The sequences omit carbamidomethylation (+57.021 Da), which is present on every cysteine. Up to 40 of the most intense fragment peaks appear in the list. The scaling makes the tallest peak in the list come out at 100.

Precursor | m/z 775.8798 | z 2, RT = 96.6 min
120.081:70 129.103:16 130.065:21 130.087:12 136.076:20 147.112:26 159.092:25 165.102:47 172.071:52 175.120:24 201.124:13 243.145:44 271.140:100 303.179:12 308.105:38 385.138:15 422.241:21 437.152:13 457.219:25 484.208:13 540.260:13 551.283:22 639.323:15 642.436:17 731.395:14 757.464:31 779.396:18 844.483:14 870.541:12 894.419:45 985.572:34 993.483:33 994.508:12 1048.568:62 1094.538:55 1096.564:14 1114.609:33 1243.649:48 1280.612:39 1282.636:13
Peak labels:
* 120.081 = immonium F
* 129.103 = y1-H2O
* 130.087 = y1-NH3
* 147.112 = y1
* 159.092 = immonium W
* 172.071 = b2
* 201.124 = int. TV
* 243.145 = a3
* 271.140 = b3
* 422.241 = y3
* 457.219 = b4
* 540.260 = b5-H2O
* 551.283 = y4
* 639.323 = b6-H2O
* 779.396 = y6
* 894.419 = y7
* 993.483 = y8
* 1094.538 = y9
* 1280.612 = y10
Match: (carb)-GAVWTVDEVEFQK
Certainty: 99%
Also possible: n/a
Modifications: carbamylation on the N-terminus
Chemical formula: C70H103N17O23
Calculated monoisotopic mass: 1549.7413 Da
Share of listed intensity explained: 56%

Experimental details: Sample source (organism): Homo sapiens. Recorded for this sample: strain: U2OS; treatment: untreated; time: 0 h; extract: His10-SUMO-2 conjugate purification (denaturing). Protease: trypsin. MS/MS fragmentation: HCD.